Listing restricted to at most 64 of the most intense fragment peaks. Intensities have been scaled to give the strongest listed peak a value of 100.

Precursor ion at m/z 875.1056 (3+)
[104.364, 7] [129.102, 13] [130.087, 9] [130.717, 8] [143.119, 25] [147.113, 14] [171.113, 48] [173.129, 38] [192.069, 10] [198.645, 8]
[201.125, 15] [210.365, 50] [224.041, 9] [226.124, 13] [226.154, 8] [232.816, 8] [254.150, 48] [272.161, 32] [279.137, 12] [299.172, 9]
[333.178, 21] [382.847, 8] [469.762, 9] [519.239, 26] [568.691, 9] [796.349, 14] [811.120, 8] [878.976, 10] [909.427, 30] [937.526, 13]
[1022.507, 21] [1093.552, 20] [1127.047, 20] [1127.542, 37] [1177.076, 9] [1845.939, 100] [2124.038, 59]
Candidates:
#1 VATVEYDPNRSANIALINYADGEK, 99%
Modified residues: none; Chemical formula: C114H179N31O40; Share of listed intensity explained: 75%; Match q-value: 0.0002; Organism: Bacillus subtilis
Explained peaks: 129.102 y1-H2O | 130.087 y1-NH3 | 143.119 a2 | 147.113 y1 | 171.113 b2 | 173.129 internal TV-CO | 201.125 internal TV | 254.150 b3-H2O | 272.161 b3 | 299.172 internal ANI | 333.178 y3 | 519.239 y5 | 796.349 y7 | 909.427 y8 | 1022.507 y9 | 1093.552 y10 | 1127.047 y20++ | 1127.542 b10-H2O | 1845.939 y17 | 2124.038 y19

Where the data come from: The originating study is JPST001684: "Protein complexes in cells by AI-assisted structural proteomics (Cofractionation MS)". The sample derives from Bacillus subtilis subsp. subtilis str. 168. Peptides were generated by digestion with trypsin. Measured on Q Exactive.